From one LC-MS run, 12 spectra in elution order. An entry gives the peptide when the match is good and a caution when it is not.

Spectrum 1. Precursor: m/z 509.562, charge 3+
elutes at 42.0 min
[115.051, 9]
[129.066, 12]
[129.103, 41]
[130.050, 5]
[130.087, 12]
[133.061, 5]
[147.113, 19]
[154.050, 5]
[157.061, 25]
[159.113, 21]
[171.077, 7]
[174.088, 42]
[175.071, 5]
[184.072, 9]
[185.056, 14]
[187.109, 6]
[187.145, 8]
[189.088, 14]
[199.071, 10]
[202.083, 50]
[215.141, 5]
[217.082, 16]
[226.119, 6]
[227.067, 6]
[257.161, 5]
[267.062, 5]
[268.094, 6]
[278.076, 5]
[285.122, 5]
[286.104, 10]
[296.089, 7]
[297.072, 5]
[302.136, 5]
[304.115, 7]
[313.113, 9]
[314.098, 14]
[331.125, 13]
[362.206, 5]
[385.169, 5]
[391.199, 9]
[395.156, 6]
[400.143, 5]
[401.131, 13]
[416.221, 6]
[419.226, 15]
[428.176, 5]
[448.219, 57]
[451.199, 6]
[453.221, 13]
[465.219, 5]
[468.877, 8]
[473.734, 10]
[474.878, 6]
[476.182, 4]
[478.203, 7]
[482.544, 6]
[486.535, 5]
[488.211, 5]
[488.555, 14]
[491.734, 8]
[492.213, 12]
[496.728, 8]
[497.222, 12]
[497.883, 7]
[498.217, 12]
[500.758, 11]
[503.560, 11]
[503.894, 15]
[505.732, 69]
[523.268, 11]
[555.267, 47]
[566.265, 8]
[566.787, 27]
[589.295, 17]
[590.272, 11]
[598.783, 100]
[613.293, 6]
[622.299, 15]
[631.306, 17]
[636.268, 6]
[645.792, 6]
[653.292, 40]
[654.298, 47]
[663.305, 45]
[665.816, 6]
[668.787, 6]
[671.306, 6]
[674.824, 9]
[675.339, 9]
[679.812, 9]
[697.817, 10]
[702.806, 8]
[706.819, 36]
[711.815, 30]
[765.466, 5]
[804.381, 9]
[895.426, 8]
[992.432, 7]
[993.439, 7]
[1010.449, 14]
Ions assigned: 147.113 = y1+ +K; 362.206 = y3+ +SQ; 419.226 = y4+ +G; 566.265 = y5+ +M[Oxidation]; 653.292 = y6+ +S; 391.199 = y7++ +K; 895.426 = y8+ +N; 448.219 = y8++; 1010.449 = y9+ +D; 505.732 = y9++; 555.267 = y10++ +V; 598.783 = y11++ +S; 663.305 = y12++ +E; 706.819 = y13++ +S; 202.083 = b2+ +NS; 331.125 = b3+ +E; 129.103 = y1-H2O+; 130.087 = y1-NH3+; 257.161 = y2-H2O+; 589.295 = y6-CH4SO+; 636.268 = y6-NH3+; 416.221 = y8-CH4SO++; 993.439 = y9-NH3+; 473.734 = y9-CH4SO++; 496.728 = y9-H2O++; 497.222 = y9-NH3++; 523.268 = y10-CH4SO++; 566.787 = y11-CH4SO++; 590.272 = y11-NH3++; 631.306 = y12-CH4SO++; 654.298 = y12-H2O++; 674.824 = y13-CH4SO++; 697.817 = y13-H2O++; 184.072 = b2-H2O+; 185.056 = b2-NH3+; 313.113 = b3-H2O+; 314.098 = b3-NH3+; 400.143 = b4-H2O+; 401.131 = b4-NH3+; 174.088 = a2+; 503.560 = precursor-H2O+++; 503.894 = precursor-NH3+++; 159.113 = int SV-CO; 187.109 = int SV; 189.088 = int SE-CO; 199.071 = int SE-H2O; 217.082 = int SE; 286.104 = int SES-H2O; 302.136 = int SVD; 304.115 = int SES
Match: NSESVDNKSM[Oxidation]GSQK, 99%
Theoretical neutral mass: 1525.6679 Da

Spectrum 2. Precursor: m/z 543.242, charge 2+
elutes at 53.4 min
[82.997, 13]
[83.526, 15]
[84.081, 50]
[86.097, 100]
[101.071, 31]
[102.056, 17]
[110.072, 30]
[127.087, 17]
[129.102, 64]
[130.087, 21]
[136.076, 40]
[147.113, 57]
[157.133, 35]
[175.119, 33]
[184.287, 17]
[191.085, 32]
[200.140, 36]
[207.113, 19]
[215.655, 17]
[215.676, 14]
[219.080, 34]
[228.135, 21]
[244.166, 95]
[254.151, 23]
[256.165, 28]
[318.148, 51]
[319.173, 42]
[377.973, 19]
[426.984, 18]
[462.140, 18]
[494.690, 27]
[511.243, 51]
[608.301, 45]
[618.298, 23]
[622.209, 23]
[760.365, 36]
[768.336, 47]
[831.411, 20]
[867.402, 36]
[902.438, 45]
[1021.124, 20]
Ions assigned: 147.113 = y1+ +K; 608.301 = y5+; 768.336 = y6+ +C[Carbamidomethyl]; 867.402 = y7+ +V; 219.080 = b2+ +M[Oxidation]A; 318.148 = b3+ +V; 129.102 = y1-H2O+; 130.087 = y1-NH3+; 254.151 = b3-CH4SO+; 191.085 = a2+; 511.243 = precursor-CH4SO++; 84.081 = imm(K-NH3); 136.076 = imm(Y)
Match: M[Oxidation]AVC[Carbamidomethyl]PNYSK, 99%
Theoretical neutral mass: 1084.4682 Da

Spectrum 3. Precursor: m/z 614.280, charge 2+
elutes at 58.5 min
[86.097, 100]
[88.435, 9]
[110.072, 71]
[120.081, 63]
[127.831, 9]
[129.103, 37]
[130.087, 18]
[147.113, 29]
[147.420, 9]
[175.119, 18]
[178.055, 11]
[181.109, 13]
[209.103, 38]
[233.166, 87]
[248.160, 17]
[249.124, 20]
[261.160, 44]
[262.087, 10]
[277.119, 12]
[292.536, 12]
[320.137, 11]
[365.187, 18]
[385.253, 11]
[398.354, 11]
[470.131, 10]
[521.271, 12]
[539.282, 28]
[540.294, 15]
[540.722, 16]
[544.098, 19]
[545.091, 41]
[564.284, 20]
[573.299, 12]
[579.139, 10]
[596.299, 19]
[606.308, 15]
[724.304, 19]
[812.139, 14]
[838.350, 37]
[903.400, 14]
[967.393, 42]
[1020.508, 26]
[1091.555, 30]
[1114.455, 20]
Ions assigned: 147.113 = y1+ +K; 365.187 = y3+ +M[Oxidation]A; 564.284 = y5+ +AQ; 724.304 = y6+ +C[Carbamidomethyl]; 838.350 = y7+ +N; 967.393 = y8+ +E; 1114.455 = y9+ +F; 261.160 = b2+ +IF; 129.103 = y1-H2O+; 130.087 = y1-NH3+; 903.400 = y8-CH4SO+; 233.166 = a2+; 249.124 = int FE-CO; 277.119 = int FE; 86.097 = imm(L/I); 120.081 = imm(F)
Match: IFENC[Carbamidomethyl]AQM[Oxidation]AK, 99%
Theoretical neutral mass: 1226.5424 Da

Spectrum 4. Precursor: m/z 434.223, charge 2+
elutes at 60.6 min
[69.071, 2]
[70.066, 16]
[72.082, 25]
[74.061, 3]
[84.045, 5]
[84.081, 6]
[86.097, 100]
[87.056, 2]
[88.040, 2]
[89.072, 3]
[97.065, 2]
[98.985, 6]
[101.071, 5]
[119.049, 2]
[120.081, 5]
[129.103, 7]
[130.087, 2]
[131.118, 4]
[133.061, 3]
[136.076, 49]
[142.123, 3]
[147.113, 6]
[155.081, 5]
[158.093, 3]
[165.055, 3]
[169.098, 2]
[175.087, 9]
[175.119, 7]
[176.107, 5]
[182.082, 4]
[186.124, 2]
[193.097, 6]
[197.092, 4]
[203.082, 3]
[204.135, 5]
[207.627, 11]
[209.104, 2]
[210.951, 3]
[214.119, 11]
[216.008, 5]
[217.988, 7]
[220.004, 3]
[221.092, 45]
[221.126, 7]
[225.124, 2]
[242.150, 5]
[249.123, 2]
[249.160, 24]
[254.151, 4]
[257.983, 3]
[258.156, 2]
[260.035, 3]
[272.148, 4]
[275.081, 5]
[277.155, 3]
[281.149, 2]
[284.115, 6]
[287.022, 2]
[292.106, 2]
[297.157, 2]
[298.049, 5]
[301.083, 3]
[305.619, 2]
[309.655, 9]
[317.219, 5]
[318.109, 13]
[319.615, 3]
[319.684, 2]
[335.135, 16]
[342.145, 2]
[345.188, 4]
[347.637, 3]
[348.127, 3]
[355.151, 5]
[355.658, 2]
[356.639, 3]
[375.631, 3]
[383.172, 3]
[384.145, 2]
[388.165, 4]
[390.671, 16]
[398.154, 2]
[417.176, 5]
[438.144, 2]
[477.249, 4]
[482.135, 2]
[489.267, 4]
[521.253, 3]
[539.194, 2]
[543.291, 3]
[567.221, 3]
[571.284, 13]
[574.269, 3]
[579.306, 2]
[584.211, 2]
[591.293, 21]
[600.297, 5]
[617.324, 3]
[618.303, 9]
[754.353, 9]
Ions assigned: 147.113 = y1+ +K; 204.135 = y2+ +G; 317.219 = y3+ +I; 477.249 = y4+ +C[Carbamidomethyl]; 591.293 = y5+ +N; 754.353 = y6+ +Y; 277.155 = b2+ +LY; 129.103 = y1-H2O+; 130.087 = y1-NH3+; 186.124 = y2-H2O+; 574.269 = y5-NH3+; 249.160 = a2+; 388.165 = int NC[Carbamidomethyl]I; 438.144 = int YNC[Carbamidomethyl]; 84.081 = imm(K-NH3); 86.097 = imm(L/I); 87.056 = imm(N); 136.076 = imm(Y)
Match: LYNC[Carbamidomethyl]IGK, 99%
Theoretical neutral mass: 866.4320 Da

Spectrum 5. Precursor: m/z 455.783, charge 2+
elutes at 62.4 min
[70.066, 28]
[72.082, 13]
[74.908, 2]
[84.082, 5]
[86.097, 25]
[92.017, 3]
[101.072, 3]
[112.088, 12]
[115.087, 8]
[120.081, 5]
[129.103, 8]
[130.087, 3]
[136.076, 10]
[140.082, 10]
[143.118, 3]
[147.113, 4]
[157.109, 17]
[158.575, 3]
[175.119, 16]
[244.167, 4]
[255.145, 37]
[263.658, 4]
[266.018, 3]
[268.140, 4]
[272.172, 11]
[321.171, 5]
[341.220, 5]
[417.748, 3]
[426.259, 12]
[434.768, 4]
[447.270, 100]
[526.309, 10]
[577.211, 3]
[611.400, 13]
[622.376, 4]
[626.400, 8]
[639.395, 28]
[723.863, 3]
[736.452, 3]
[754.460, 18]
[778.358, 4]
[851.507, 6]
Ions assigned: 175.119 = y1+ +R; 272.172 = y2+ +P; 626.400 = y5+ +LQI; 754.460 = y6+ +Q; 526.309 = b4+; 263.658 = b4++; 639.395 = b5+ +I; 736.452 = b6+ +P; 157.109 = y1-H2O+; 255.145 = y2-NH3+; 268.140 = b2-NH3+; 611.400 = a5+; 447.270 = precursor-NH3++; 70.066 = imm(P); 86.097 = imm(L/I); 101.072 = imm(Q); 112.088 = imm(R-NH3)
Match: RQLQIPR, 98%
Theoretical neutral mass: 909.5508 Da

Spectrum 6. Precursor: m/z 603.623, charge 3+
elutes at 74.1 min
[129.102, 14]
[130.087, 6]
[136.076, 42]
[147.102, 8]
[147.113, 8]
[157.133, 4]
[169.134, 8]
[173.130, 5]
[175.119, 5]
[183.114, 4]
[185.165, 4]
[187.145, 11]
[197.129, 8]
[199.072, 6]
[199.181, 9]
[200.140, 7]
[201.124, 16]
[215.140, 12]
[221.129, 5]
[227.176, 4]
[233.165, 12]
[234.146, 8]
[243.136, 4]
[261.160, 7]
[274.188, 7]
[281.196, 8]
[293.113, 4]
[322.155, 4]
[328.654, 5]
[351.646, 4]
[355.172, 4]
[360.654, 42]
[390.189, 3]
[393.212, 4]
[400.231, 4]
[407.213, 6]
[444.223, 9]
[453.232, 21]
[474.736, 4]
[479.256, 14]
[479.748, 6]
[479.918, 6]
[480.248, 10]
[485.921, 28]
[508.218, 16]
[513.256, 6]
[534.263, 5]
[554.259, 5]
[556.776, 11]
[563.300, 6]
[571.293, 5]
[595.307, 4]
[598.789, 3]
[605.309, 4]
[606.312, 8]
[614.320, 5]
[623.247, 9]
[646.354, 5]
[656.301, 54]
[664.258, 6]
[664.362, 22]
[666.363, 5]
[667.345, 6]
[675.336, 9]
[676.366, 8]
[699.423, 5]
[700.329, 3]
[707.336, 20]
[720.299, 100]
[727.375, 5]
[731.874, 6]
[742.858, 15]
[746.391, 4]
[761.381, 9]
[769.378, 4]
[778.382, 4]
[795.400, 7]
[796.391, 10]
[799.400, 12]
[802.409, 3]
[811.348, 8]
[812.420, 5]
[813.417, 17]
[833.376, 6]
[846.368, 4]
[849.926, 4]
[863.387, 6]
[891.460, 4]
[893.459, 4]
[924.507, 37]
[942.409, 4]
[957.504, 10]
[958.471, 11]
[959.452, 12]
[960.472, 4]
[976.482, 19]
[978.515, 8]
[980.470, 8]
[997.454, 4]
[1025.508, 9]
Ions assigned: 175.119 = y1+ +R; 322.155 = y2+ +M[Oxidation]; 508.218 = y4+ +GE; 623.247 = y5+ +D; 720.299 = y6+ +P; 360.654 = y6++; 833.376 = y7+ +L; 571.293 = b5+; 813.417 = b7+ +IE; 407.213 = b7++; 976.482 = b8+ +Y; 444.223 = y4-CH4SO+; 656.301 = y6-CH4SO+; 328.654 = y6-CH4SO++; 351.646 = y6-H2O++; 554.259 = b5-NH3+; 666.363 = b6-H2O+; 667.345 = b6-NH3+; 795.400 = b7-H2O+; 796.391 = b7-NH3+; 958.471 = b8-H2O+; 959.452 = b8-NH3+; 136.076 = imm(Y)
Match: QKENAIEYLPDGEM[Oxidation]R, 99%
Theoretical neutral mass: 1807.8411 Da

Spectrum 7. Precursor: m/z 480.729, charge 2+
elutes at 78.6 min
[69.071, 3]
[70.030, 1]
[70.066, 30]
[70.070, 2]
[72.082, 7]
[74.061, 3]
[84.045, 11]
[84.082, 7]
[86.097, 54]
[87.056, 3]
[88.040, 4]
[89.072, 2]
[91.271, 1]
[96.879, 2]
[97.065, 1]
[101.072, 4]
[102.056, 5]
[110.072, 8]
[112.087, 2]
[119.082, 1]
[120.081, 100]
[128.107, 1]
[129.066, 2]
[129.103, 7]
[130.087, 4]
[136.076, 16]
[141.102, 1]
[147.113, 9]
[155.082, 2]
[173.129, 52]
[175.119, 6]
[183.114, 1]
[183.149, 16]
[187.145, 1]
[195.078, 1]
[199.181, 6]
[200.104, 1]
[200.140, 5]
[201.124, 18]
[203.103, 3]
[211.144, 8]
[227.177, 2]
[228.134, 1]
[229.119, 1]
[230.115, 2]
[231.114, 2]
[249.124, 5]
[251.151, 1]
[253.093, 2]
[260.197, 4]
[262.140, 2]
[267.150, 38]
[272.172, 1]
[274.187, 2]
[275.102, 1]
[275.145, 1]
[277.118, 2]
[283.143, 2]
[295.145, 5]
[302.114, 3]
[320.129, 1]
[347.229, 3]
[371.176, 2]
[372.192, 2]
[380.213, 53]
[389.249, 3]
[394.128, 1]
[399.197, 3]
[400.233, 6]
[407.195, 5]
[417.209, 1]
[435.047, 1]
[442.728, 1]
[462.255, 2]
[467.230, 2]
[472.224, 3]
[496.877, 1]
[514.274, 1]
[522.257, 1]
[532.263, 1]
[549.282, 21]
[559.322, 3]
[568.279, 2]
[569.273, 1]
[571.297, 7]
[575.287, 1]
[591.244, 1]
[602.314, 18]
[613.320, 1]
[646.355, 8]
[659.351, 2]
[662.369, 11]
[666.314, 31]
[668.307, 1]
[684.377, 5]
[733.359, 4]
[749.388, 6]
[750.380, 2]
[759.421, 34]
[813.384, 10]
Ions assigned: 147.113 = y1+ +K; 260.197 = y2+ +L; 347.229 = y3+ +S; 462.255 = y4+ +D; 666.314 = y6+ +GM[Oxidation]; 813.384 = y7+ +F; 407.195 = y7++; 295.145 = b2+ +FF; 129.103 = y1-H2O+; 130.087 = y1-NH3+; 602.314 = y6-CH4SO+; 749.388 = y7-CH4SO+; 267.150 = a2+; 84.082 = imm(K-NH3); 86.097 = imm(L/I); 88.040 = imm(D); 120.081 = imm(F)
Match: FFGM[Oxidation]DSLK, 99%
Theoretical neutral mass: 959.4423 Da

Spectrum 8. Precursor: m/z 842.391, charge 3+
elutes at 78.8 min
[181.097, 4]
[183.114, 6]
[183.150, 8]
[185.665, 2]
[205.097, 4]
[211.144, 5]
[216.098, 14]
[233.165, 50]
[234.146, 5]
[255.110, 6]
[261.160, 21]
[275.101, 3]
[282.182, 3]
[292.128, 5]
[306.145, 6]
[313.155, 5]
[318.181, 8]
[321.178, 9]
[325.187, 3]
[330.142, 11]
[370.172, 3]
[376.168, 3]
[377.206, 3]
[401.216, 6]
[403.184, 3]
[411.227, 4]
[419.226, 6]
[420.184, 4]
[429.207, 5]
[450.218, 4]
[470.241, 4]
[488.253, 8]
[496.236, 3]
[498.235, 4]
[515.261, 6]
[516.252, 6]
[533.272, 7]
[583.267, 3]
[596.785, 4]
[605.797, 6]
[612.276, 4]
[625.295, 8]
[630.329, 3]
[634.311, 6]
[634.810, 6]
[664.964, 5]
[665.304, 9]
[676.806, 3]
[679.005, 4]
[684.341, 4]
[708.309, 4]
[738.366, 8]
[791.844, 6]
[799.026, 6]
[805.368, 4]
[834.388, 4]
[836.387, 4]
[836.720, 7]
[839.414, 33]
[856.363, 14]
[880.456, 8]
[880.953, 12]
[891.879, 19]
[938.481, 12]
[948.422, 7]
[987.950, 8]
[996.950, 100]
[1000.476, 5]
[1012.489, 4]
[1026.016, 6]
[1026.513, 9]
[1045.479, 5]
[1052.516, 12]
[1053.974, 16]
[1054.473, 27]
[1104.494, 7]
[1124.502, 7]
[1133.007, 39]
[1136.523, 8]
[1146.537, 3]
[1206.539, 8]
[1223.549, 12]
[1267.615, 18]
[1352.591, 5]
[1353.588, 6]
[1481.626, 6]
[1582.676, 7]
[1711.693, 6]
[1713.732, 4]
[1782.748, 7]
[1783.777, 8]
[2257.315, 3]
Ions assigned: 234.146 = y2+ +SK; 321.178 = y3+ +S; 450.218 = y4+ +E; 708.309 = y6+ +EE; 836.387 = y7+ +K; 1136.523 = y10+ +GNE; 1223.549 = y11+ +S; 612.276 = y11++; 1352.591 = y12+ +E; 676.806 = y12++; 1481.626 = y13+ +E; 1582.676 = y14+ +T; 791.844 = y14++; 1711.693 = y15+ +E; 856.363 = y15++; 1782.748 = y16+ +A; 891.879 = y16++; 948.422 = y17++ +I; 996.950 = y18++ +P; 1053.974 = y19++ +N; 1104.494 = y20++ +T; 1133.007 = y21++ +G; 1206.539 = y22++ +F; 261.160 = b2+ +LF; 318.181 = b3+ +G; 419.226 = b4+ +T; 533.272 = b5+ +N; 630.329 = b6+ +P; 987.950 = y18-H2O++; 1124.502 = y21-NH3++; 401.216 = b4-H2O+; 515.261 = b5-H2O+; 516.252 = b5-NH3+; 1026.513 = b10-H2O+; 233.165 = a2+; 836.720 = precursor-NH3+++; 183.150 = int PI-CO; 205.097 = int FG; 211.144 = int PI; 216.098 = int TN; 282.182 = int PIA; 306.145 = int FGT; 325.187 = int NPI; 370.172 = int GTNP; 411.227 = int PIAE; 429.207 = int GNEK; 1054.473 = y19++ iso1; 1353.588 = y12+ iso1
Match: LFGTNPIAETEESGNEKEEESSK, 99%
Theoretical neutral mass: 2524.1453 Da

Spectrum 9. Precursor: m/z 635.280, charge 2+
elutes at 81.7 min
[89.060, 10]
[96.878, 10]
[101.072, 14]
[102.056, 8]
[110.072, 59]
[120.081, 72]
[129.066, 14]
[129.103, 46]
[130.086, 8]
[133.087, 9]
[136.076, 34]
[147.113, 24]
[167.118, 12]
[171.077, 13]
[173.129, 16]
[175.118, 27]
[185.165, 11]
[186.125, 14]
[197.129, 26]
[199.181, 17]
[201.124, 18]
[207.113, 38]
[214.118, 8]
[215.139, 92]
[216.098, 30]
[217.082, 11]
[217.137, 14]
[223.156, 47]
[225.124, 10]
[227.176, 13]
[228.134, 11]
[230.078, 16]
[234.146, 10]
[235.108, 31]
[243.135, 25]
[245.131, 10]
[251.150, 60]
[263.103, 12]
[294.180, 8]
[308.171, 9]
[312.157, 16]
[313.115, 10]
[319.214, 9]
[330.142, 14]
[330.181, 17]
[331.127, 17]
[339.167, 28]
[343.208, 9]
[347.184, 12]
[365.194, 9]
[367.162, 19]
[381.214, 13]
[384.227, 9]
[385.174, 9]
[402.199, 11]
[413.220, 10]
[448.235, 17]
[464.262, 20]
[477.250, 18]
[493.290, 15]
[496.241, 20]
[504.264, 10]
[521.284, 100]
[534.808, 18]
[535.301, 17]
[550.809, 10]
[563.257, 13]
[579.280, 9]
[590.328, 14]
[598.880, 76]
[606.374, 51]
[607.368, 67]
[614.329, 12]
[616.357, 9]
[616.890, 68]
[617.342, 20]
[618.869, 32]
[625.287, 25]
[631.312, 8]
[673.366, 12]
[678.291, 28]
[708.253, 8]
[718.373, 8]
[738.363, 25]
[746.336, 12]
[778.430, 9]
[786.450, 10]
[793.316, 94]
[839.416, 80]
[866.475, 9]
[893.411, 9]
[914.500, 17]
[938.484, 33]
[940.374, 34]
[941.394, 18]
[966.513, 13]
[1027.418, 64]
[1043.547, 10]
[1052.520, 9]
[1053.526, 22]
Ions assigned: 175.118 = y1+ +R; 448.235 = y3+ +C[Carbamidomethyl]I; 563.257 = y4+ +D; 678.291 = y5+ +D; 793.316 = y6+ +D; 940.374 = y7+ +F; 1027.418 = y8+ +S; 243.135 = b2+ +EL; 225.124 = b2-H2O+; 312.157 = b3-H2O+; 102.056 = a1+; 215.139 = a2+; 120.081 = imm(F)
Match: ELSFDDDC[Carbamidomethyl]IR, 90%
Theoretical neutral mass: 1268.5343 Da
Likely co-fragmented peptide: TNNVTLEDFSK (2+, m/z 634.31): 147.113 = y1+; 216.098 = b2+; 234.146 = y2+; 330.142 = b3+; 381.214 = y3+; 496.241 = y4+; 625.287 = y5+; 839.416 = y7+; 938.484 = y8+

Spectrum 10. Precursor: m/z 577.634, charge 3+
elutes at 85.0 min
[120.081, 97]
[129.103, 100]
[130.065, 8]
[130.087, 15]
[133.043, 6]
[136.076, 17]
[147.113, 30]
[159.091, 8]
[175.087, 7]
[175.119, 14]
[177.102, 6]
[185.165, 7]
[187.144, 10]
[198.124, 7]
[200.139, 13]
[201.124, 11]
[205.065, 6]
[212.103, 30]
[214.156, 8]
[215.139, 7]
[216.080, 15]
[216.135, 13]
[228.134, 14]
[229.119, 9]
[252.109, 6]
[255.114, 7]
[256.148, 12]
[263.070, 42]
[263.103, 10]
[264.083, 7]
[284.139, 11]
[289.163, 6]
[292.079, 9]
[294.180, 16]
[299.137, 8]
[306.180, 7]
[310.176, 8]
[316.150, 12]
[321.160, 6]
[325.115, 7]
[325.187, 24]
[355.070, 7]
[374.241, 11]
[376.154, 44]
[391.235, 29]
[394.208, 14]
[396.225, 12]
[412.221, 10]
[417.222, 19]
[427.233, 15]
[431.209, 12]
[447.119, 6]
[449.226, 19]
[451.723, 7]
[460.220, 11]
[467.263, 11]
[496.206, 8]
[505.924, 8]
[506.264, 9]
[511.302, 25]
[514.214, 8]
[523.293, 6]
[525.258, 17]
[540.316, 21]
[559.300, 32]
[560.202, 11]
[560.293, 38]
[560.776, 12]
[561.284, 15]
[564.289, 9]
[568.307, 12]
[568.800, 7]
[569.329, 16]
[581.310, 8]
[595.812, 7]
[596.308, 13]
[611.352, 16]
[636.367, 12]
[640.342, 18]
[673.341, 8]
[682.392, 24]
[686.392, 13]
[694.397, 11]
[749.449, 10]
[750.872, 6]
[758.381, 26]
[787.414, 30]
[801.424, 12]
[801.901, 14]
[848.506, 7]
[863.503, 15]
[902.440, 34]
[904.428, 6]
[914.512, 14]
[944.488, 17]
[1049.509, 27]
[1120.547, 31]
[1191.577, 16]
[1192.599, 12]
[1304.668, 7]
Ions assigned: 147.113 = y1+ +K; 374.241 = y3+ +NI; 511.302 = y4+ +H; 640.342 = y5+ +E; 787.414 = y6+ +F; 394.208 = y6++; 902.440 = y7+ +D; 451.723 = y7++; 1049.509 = y8+ +F; 525.258 = y8++; 1120.547 = y9+ +A; 560.776 = y9++; 1191.577 = y10+ +A; 1304.668 = y11+ +L; 758.381 = y13++ +PN; 505.924 = y13+++; 801.901 = y14++ +S; 216.135 = b2+ +KS; 427.233 = b4+ +PN; 540.316 = b5+ +L; 611.352 = b6+ +A; 306.180 = b6++; 682.392 = b7+ +A; 944.488 = b9+ +FD; 129.103 = y1-H2O+; 130.087 = y1-NH3+; 198.124 = b2-H2O+; 523.293 = b5-NH3+; 299.137 = int SPN; 325.187 = int PNL; 396.225 = int PNLA; 412.221 = int SPNL; 467.263 = int PNLAA; 120.081 = imm(F)
Match: KSPNLAAFDFEHNIK, 99%
Theoretical neutral mass: 1729.8788 Da

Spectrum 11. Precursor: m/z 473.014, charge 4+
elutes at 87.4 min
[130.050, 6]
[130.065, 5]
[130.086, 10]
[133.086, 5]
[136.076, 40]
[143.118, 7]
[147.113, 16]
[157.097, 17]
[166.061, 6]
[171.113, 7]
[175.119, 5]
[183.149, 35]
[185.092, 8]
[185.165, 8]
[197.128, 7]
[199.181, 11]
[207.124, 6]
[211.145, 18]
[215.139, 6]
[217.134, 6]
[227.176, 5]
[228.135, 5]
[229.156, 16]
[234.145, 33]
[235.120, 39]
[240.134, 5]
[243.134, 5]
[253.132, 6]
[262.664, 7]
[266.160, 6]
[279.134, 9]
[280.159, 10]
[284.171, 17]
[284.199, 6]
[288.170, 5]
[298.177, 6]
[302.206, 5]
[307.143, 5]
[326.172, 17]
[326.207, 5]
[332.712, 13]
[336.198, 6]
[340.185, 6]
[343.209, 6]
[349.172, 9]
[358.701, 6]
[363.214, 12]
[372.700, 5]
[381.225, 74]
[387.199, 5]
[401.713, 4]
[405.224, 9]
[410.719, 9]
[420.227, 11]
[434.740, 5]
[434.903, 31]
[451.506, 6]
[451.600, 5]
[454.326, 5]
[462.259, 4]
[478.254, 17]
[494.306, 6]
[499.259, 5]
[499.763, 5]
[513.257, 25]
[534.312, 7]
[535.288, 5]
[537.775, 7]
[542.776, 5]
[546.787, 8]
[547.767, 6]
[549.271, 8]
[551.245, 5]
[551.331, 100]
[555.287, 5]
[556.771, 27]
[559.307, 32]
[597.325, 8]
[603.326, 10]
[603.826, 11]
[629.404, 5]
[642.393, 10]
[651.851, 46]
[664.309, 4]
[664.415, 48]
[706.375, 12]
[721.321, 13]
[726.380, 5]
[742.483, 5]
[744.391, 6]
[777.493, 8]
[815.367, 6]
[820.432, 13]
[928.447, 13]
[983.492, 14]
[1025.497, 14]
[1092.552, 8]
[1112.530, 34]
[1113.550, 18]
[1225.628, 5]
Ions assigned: 147.113 = y1+ +K; 284.171 = y2+ +H; 381.225 = y3+ +P; 494.306 = y4+ +L; 551.331 = y5+ +G; 664.415 = y6+ +L; 332.712 = y6++; 777.493 = y7+ +I; 185.092 = b2+ +SP; 298.177 = b3+ +I; 820.432 = b8+; 410.719 = b8++; 983.492 = b9+ +Y; 1112.530 = b10+ +E; 556.771 = b10++; 1225.628 = b11+ +I; 130.086 = y1-NH3+; 266.160 = y2-H2O+; 363.214 = y3-H2O+; 534.312 = y5-NH3+; 401.713 = b8-H2O++; 547.767 = b10-H2O++; 157.097 = a2+; 284.199 = int ILG; 405.224 = int GLPH; 136.076 = imm(Y)
Match: SPILHNTGYEILGLPHK, 99%
Theoretical neutral mass: 1888.0207 Da

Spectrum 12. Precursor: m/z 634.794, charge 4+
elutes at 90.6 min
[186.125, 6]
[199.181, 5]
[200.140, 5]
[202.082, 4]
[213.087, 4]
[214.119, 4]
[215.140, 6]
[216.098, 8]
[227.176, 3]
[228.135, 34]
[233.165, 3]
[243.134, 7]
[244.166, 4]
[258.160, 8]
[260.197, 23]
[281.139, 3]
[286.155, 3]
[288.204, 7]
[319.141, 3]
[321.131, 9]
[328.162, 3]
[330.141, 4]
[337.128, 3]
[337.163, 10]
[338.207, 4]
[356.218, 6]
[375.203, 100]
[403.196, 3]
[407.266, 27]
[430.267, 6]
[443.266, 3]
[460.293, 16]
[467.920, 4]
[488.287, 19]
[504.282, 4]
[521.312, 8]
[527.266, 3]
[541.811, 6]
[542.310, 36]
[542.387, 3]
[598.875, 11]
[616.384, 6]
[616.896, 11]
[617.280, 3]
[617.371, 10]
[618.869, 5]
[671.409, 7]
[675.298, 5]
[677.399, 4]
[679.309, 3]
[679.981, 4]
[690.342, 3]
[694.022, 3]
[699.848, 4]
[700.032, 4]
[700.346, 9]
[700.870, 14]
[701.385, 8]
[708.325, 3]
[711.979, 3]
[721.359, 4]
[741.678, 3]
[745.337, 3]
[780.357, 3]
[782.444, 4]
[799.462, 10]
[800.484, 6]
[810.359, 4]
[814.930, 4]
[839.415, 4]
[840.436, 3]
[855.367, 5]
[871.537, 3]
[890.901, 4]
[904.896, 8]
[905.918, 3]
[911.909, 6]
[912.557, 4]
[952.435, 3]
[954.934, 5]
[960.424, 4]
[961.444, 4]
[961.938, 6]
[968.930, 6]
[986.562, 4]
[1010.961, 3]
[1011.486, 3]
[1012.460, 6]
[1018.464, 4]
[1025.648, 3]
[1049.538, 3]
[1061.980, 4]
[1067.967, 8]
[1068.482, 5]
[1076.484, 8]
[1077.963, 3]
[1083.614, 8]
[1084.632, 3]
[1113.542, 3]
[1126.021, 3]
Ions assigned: 375.203 = y3+ +NNK; 488.287 = y4+ +I; 1012.460 = y17++; 675.298 = y17+++; 1061.980 = y18++ +V; 708.325 = y18+++; 228.135 = b2+ +LN; 200.140 = a2+
Match: LNADVEHDYAFQVSNEDTINNK, 60%

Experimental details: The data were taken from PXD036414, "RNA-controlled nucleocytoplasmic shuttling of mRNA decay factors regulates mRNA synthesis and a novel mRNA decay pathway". Organism: Saccharomyces cerevisiae. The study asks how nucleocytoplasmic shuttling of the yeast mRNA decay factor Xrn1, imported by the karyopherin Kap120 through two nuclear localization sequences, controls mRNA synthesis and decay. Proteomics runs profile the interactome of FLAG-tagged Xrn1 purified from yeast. Sample conditions: treatment: anti-FLAG pull-down (bait Xrn1-FLAG); extract: SDS-PAGE in-gel tryptic digest. Digestion enzyme: trypsin. Fragmentation: HCD; instrument: Q Exactive.